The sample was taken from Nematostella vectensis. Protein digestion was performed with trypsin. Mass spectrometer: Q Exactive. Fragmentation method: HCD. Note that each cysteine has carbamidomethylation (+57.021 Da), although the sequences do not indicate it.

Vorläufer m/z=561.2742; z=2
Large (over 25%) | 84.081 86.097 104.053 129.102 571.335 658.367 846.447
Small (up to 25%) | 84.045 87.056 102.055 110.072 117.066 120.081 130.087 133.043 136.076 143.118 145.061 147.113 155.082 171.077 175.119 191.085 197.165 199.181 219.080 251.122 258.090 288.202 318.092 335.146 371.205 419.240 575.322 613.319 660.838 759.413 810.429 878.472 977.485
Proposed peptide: GSMSTSPWLR (99%)
Calculated monoisotopic mass: 1120.5335 Da
Error: +0.3 ppm
Bond coverage: 7 of 9
Protein: Phosphoribosylformylglycinamidine synthase (NEMVEDRAFT_v1g79992, A7RFF5)
Protein's organism: Nematostella vectensis
Neutral mass: 1120.534 Da
Order not fixed by the main ion series: G1-S2, P7-W8
Marked peaks: 175.119 y_1 +R, 288.202 y_2 +L, 571.335 y_4 +PW, 658.367 y_5 +S, 759.413 y_6 +T, 846.447 y_7 +S, 977.485 y_8 +M, 145.061 b_2 +GS, 371.205 y_6-H2O++, 258.090 b_3-H2O, 117.066 a_2, 191.085 int. SM-CO, 219.080 int. SM, 86.097 imm L/I, 104.053 imm M